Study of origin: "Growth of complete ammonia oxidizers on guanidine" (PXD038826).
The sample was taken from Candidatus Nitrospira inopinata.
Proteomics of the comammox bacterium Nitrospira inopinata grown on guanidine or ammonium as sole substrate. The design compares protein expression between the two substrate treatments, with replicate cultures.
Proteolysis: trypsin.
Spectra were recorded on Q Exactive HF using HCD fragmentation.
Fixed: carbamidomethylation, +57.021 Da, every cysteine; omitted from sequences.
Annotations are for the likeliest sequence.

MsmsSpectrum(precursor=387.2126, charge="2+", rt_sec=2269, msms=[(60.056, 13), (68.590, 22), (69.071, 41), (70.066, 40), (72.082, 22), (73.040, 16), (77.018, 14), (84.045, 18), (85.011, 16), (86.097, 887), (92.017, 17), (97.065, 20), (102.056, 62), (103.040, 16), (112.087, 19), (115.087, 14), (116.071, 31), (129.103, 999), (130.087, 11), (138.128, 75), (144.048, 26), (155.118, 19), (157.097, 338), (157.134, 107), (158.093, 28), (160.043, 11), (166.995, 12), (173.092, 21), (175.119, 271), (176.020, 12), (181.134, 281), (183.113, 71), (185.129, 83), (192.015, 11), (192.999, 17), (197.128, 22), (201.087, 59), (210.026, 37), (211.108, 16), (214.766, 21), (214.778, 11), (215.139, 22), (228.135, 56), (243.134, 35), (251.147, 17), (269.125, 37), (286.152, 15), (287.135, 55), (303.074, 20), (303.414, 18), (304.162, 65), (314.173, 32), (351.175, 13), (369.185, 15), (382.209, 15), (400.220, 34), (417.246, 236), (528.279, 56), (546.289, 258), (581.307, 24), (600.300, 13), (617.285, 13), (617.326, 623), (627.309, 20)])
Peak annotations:
y1 175.119
y3 417.246
y4 546.289
y5 617.326
b2 157.097
b3 228.135
y1-NH3 158.093
y3-NH3 400.220
y4-H2O 528.279
y5-NH3 600.300
a2 129.103
AE-CO internal 173.092
AE internal 201.087
EL-CO internal 215.139
EL internal 243.134
immonium V 72.082
immonium E-H2O 84.045
immonium L/I 86.097
immonium E 102.056
immonium R-NH3 112.087
Best match: GVAEELR [55%]; alternatively GVAELER [40%]
These differ by one swap of neighbours.